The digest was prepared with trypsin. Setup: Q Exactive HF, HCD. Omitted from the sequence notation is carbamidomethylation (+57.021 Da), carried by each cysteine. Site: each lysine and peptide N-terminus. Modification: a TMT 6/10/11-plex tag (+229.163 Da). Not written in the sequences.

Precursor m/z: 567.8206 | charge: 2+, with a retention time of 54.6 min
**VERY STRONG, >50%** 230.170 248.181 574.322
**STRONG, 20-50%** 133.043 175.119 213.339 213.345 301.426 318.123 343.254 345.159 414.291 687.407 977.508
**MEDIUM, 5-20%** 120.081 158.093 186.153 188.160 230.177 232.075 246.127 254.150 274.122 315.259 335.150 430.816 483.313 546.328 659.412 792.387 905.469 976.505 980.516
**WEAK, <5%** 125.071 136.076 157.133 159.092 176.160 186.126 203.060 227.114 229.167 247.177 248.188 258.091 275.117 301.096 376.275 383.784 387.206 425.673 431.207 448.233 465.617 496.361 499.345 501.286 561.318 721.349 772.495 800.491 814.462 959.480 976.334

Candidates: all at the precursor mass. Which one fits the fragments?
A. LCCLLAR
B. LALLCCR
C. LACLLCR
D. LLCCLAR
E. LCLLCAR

C, sequence LACLLCR.

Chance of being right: 99%
Peak annotations: C(cam) immonium (133.04), y1-NH3 (158.09), y1 (175.12), intact tag (230.17), a1 (315.26), y2-NH3 (318.12), y2 (335.15), b1 (343.25), ACL internal (345.16), CLL internal (387.21), b2 (414.29), y3-NH3 (431.21), y3 (448.23), a3 (546.33), y4 (561.32), b3 (574.32), a4 (659.41), b4 (687.41), y5 (721.35), a5 (772.50), y6 (792.39), b5 (800.49)